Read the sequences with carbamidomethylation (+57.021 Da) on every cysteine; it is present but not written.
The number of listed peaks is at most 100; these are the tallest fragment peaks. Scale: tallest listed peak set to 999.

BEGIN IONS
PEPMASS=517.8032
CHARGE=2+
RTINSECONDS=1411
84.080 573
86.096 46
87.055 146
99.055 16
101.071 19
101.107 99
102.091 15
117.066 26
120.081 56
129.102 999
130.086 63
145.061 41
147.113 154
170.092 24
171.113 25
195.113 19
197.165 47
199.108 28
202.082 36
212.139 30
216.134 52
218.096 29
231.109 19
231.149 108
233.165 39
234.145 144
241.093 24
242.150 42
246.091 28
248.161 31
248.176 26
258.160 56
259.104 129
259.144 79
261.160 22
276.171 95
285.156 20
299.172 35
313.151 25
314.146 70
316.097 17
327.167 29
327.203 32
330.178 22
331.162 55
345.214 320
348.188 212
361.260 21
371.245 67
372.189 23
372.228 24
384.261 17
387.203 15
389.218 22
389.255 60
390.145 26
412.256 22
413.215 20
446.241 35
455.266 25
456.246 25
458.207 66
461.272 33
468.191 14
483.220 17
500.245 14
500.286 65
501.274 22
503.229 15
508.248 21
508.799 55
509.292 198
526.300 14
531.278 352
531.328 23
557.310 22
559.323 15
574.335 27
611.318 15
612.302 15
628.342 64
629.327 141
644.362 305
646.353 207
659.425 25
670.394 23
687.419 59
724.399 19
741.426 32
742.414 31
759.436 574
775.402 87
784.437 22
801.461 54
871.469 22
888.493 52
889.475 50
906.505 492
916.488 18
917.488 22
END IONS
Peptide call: KFLQGINSK
Conf.: 0.99
Could also be: none close
Molecular formula: C47H79N13O13; Theoretical neutral mass: 1033.5920 Da; Precursor mass error: -0.2 ppm; Backbone bonds with an ion: 7 of 8; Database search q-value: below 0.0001; Observed mass: 1033.592 Da; Residues the ladder does not order: Q4-G5
Peak identities: {"immonium K-NH3": 84.08, "immonium L/I": 86.10, "immonium N": 87.06, "immonium Q": 101.07, "a1": 101.11, "immonium F": 120.08, "y1-H2O": 129.10, "y1-NH3": 130.09, "y1": 147.11, "int. GI": 171.11, "int. NS": 202.08, "y2-H2O": 216.13, "int. FL-CO": 233.17, "y2": 234.15, "int. LQ": 242.15, "a2": 248.18, "b2-H2O": 258.16, "b2-NH3": 259.14, "int. FL": 261.16, "b2": 276.17, "int. GIN": 285.16, "int. LQG": 299.17, "y3-H2O": 330.18, "y3-NH3": 331.16, "y3": 348.19, "a3": 361.26, "b3-H2O": 371.25, "int. GINS": 372.19, "b3-NH3": 372.23, "int. FLQ": 389.22, "b3": 389.26, "int. LQGI": 412.26, "int. QGIN": 413.22, "int. FLQG": 446.24, "y4": 461.27, "b4-NH3": 500.29, "p-H2O²⁺": 508.80, "p-NH3²⁺": 509.29, "b5-NH3": 557.31, "b5": 574.34, "y6-H2O": 628.34, "y6-NH3": 629.33, "y6": 646.35, "a6": 659.43, "b6-NH3": 670.39, "b6": 687.42, "y7-H2O": 741.43, "y7-NH3": 742.41, "y7": 759.44, "b7-NH3": 784.44, "b7": 801.46, "b8-NH3": 871.47, "b8": 888.49, "y8-NH3": 889.48, "y8": 906.51}
Probable co-eluting peptide: GSNMLGEPTK, charge 2, m/z 517.25; its peaks: b2 145.06, y2 248.16, b3 259.10, y3 345.21, b4 390.15, b5 503.23, y5 531.28, y6 644.36, y7 775.40

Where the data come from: Sample from Prevotella intermedia ATCC 25611 = DSM 20706. Digestion enzyme: trypsin. Analysis was carried out on Orbitrap Fusion Lumos.